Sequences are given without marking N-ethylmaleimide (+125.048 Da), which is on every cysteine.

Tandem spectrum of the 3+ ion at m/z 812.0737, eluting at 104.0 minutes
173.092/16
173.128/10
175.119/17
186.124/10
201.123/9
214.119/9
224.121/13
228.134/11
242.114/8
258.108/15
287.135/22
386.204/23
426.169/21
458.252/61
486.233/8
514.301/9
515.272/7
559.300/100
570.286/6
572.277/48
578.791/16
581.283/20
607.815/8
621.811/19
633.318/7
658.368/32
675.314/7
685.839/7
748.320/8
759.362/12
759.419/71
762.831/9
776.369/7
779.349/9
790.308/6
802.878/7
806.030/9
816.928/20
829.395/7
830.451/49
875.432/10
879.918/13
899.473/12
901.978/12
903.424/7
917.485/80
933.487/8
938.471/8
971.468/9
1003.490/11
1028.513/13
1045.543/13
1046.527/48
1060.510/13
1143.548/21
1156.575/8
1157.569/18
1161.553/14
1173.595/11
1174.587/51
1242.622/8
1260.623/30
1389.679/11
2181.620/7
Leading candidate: TANVKPM[+15.9949]SGSATVQ[+0.9840]QSATVTPWR, low, 60% or TANVKPM[+15.9949]SGSATVQQ[+0.9840]SATVTPWR, very low, 35%
Protein match: Nucleoprotein TPR (Mgtor, A1Z8P9) | Position in protein: 1649-1671 | Organism: Drosophila melanogaster | Precursor neutral mass: 2433.199 Da
Fragment matches, assuming the first: y1 = 175.119; y3 = 458.252; y4 = 559.300; y5 = 658.368; y6 = 759.419; y7 = 830.451; y8 = 917.485; y9 = 1045.543; y10 = 1174.587; b2 = 173.092; b3 = 287.135; b4 = 386.204; b5 = 514.301; b11 = 1060.510; b12 = 1161.553; b12^2 = 581.283; b13 = 1260.623; b14 = 1389.679; b15^2 = 759.362; b16^2 = 802.878; y8-H2O = 899.473; y9-NH3 = 1028.513; y10-H2O = 1156.575; y10-NH3 = 1157.569; y10-H2O^2 = 578.791; y17-H2O^2 = 903.424; b10-H2O = 971.468; b10-H2O^2 = 486.233; b12-H2O = 1143.548; b12-H2O^2 = 572.277; b13-H2O = 1242.622; b13-H2O^2 = 621.811; b17-H2O^2 = 829.395; b18-H2O^2 = 879.918; internal TV-CO = 173.128; internal NV-CO = 186.124; internal TV = 201.123; internal NV = 214.119; internal Q[+0.9840]Q = 258.108

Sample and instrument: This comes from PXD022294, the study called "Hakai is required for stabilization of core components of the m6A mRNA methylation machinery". Species sampled: Drosophila melanogaster. Experimental condition: strain: S2R+; material: cells; genotype: control knockdown (lacZ dsRNA). The proteins were cleaved with trypsin. These are HCD spectra acquired on Q Exactive Plus.